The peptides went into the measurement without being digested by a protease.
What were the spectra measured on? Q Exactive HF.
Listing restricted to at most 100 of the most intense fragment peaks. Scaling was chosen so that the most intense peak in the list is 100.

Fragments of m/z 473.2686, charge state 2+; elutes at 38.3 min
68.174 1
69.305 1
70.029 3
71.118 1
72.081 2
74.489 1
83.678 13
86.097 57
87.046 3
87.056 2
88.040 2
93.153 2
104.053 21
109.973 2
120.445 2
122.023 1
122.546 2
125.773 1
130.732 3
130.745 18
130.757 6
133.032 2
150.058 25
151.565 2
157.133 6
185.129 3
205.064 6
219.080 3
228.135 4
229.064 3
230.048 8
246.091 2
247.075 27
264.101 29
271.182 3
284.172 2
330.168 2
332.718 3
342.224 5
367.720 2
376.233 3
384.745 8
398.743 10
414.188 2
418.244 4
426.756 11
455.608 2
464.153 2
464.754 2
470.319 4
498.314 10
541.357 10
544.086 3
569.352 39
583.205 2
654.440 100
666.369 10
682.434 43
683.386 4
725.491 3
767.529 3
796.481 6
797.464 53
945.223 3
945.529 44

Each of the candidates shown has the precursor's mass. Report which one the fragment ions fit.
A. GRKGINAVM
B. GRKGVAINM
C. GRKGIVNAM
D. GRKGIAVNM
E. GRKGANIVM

The answer is B. Ion types: b and y; matched: 4 for A, 8 for B, 4 for C, 6 for D and 4 for E.

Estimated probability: 0.99
Annotated peaks: 72.081 = Imm-V | 86.097 = Imm-L/I | 87.056 = Imm-N | 104.053 = Imm-M | 150.058 = y_1 | 157.133 = AI-CO internal | 185.129 = AI internal | 228.135 = IN internal | 246.091 = y_2-H2O | 247.075 = y_2-NH3 | 264.101 = y_2 | 332.718 = b_7-H2O++ | 342.224 = b_3 | 398.743 = b_8++ | 464.754 = precursor-NH3++ | 470.319 = a_5 | 498.314 = b_5 | 541.357 = a_6 | 569.352 = b_6 | 654.440 = a_7 | 682.434 = b_7 | 796.481 = b_8 | 945.529 = precursor